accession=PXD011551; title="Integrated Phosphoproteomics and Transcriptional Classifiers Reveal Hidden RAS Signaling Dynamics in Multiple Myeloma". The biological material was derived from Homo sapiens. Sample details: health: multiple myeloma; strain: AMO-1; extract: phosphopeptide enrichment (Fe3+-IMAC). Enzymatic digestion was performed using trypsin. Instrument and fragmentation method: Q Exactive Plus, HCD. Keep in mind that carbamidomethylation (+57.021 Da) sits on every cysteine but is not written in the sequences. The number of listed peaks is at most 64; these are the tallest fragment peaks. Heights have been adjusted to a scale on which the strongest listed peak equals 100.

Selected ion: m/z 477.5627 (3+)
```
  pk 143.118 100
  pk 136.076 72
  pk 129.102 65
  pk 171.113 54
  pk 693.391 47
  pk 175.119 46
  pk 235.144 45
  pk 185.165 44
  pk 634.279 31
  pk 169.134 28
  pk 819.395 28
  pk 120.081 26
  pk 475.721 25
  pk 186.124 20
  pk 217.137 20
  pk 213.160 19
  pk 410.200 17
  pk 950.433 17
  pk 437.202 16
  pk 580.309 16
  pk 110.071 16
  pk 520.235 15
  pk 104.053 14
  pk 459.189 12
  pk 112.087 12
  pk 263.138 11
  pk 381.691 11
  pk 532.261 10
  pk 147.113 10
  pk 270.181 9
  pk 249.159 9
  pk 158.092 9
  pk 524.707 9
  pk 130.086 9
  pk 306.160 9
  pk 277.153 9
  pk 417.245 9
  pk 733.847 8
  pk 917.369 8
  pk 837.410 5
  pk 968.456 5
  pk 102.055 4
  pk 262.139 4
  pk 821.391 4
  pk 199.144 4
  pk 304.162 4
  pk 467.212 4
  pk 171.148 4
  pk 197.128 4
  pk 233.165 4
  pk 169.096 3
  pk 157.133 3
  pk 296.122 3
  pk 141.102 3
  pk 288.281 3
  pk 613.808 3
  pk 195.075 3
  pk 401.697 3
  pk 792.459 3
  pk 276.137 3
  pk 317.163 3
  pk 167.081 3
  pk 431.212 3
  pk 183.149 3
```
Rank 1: AVVLMGKNT(+79.97)MMR
Reliability: very high, 99%
Modifications: phosphorylation on T9 | Chemical formula: C56H104N17O18PS3 | Theoretical neutral mass: 1429.6645 Da | Error: +1.2 ppm | Matched intensity: 53% | Protein match: Large ribosomal subunit protein uL10 (RPLP0, P05388)
Ion assignments:
104.053: imm M
112.087: imm R-NH3
143.118: a(2)
158.092: y(1)-NH3
171.113: b(2)
171.148: internal-VV-CO
175.119: y(1)
185.165: internal-VL-CO
186.124: internal-GK
199.144: internal-VV
213.160: internal-VL
270.181: b(3)
306.160: y(2)
317.163: internal-MGK
381.691: y(6)-H3PO4(2+)
410.200: y(7)-H3PO4(2+)
437.202: y(3)
459.189: y(7)(2+)
475.721: y(8)-H3PO4(2+)
520.235: y(4)-H3PO4
524.707: y(8)(2+)
532.261: y(9)-H3PO4(2+)
634.279: y(5)-H3PO4
819.395: y(7)-H3PO4
917.369: y(7)
950.433: y(8)-H3PO4